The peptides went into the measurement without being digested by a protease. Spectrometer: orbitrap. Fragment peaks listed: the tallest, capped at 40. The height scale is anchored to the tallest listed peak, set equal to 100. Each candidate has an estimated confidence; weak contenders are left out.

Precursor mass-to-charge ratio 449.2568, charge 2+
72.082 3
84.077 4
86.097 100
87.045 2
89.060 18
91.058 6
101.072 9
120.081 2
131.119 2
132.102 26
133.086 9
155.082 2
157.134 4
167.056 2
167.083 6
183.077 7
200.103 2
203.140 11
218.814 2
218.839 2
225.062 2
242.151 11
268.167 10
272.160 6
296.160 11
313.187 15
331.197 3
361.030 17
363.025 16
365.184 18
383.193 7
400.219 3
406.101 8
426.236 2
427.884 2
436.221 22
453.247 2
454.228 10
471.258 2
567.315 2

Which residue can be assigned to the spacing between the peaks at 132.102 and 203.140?
A residue mass of 71.037, that of alanine (A), matches the observed gap of 71.038.

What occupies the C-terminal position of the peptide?
Residue: leucine or isoleucine (L/I).

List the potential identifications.
(pyro)-QAISAIQAL
Probability correct: 99%
Alternatives: nothing close

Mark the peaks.
- 86.10: immonium L/I
- 132.10: y1
- 436.22: b5-H2O
- 365.18: b4-H2O
- 313.19: y3-H2O
- 242.15: IQ internal
- 296.16: b3
- 203.14: y2
- 454.23: b5
- 268.17: a3
- 101.07: immonium Q
- 183.08: b2
- 383.19: b4
- 272.16: AIS internal
- 400.22: SAIQ internal
- 331.20: y3
- 200.10: QA internal
- 567.32: b6
- 155.08: a2
- 426.24: a5

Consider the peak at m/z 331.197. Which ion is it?
The identity of the m/z 331.197 peak is y3: the last 3 residues (QAL), charge 1+.

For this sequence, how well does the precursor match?
The mass error is +2.6 ppm, as the calculated m/z is 449.2556.